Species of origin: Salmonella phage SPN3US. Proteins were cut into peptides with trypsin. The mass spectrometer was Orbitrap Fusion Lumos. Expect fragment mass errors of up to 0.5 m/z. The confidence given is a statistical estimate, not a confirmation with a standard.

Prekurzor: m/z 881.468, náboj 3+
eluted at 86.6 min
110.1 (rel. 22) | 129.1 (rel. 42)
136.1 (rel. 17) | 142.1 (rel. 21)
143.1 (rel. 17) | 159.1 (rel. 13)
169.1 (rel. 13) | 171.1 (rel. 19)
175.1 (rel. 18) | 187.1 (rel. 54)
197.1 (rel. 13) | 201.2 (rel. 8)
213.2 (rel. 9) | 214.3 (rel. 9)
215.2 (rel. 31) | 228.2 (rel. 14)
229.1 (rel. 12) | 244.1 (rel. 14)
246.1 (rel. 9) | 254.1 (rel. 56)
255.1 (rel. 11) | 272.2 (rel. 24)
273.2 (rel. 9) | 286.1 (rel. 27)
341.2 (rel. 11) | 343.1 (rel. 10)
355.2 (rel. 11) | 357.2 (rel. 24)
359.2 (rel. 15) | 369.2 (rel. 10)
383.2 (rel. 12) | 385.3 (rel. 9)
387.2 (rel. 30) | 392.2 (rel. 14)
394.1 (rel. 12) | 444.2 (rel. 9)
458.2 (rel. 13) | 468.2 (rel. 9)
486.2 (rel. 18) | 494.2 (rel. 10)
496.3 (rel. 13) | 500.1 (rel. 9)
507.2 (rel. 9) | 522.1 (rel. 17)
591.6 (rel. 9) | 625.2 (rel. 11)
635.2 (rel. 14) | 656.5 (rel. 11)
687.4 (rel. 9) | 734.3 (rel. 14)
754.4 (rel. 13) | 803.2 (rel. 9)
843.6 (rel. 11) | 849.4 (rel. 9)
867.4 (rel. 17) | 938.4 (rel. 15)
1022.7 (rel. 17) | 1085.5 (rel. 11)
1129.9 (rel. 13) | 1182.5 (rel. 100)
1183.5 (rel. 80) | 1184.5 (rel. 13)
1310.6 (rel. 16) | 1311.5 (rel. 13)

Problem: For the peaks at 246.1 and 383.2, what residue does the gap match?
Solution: gap=137.1; residue=histidine (H); residue mass=137.1

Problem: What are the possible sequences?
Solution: ITGLDVGADDYLVKPFALEELHAR [99%]

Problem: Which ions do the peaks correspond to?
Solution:
110.1,imm(H)
136.1,imm(Y)
175.1,y1
187.1,a2
197.1,b2-H2O
215.2,b2
244.1,a3
246.1,y2
254.1,b3-H2O
272.2,b3
357.2,a4
383.2,y3
385.3,b4
496.3,y4
500.1,b5
625.2,y5
754.4,y6
843.6,y14++ or y23+++
849.4,y7-H2O
867.4,y7
938.4,y8
1022.7,y18++
1085.5,y9
1182.5,y10
1183.5,y10 13C
1310.6,y11
1311.5,y11 13C

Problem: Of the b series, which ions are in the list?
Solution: b2, b3, b4 and b5.

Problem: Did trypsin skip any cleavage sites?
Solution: No missed sites.

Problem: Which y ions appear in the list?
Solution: y1, y2, y3, y4, y5, y6, y7, y8, y9, y10, y11 and y18.

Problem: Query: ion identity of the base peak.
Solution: The peak at m/z 1182.5 is the ion y10, which here means the last 10 residues (PFALEELHAR), charge 1+.